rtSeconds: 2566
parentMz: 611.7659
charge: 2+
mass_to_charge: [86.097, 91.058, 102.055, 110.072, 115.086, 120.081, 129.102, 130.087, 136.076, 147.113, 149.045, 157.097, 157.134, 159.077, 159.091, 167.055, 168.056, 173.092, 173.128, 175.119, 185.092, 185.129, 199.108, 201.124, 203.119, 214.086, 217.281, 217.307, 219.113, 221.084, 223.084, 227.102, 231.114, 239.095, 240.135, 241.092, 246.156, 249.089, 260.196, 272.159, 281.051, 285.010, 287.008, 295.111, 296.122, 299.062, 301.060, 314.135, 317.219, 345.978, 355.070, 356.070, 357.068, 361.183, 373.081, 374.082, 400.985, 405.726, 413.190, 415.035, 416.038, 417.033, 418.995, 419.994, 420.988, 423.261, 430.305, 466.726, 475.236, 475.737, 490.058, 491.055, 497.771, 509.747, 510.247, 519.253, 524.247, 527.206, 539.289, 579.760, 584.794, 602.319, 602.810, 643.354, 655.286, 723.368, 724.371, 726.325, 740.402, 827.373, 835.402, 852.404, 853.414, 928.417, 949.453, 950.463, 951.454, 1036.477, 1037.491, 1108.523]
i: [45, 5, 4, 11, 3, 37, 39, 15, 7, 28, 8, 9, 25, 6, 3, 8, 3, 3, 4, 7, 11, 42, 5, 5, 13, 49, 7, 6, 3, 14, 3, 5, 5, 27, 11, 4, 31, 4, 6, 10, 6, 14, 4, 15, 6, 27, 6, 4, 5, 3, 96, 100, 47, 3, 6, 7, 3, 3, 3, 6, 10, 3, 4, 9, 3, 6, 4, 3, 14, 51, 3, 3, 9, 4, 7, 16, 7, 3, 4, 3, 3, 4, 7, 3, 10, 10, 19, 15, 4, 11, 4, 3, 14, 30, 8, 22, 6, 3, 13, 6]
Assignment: FM[Oxidation]TTAMYDAR
Conf.: 0.90
Runners-up: none found
Modified residues: oxidation on M2
Chemical formula: C52H79N13O17S2
Calculated mass: 1221.5158 Da
Precursor error: +1.2 ppm
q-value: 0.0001
Protein's organism: Mus musculus
Measured neutral mass: 1221.517 Da
Residues whose order the peaks leave open: F1-M2
Assignments: 120.081 immonium F, 246.156 y2, 928.417 y8, 295.111 b2, 726.325 y6, 827.373 y7, 655.286 y5, 136.076 immonium Y, 524.247 y4, 175.119 y1, 231.114 b2-CH4SO, 361.183 y3
Likely also present: IASPEGQDYLK, charge 2, m/z 610.81; its peaks: 147.113 y1, 185.129 b2, 260.196 y2, 272.159 b3, 423.261 y3, 723.368 y6, 852.404 y7

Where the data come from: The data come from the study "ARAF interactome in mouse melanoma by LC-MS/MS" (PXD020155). Sample species: Mus musculus. Proteins were cut into peptides with trypsin. MS instrument: Q Exactive HF-X | fragmentation: HCD.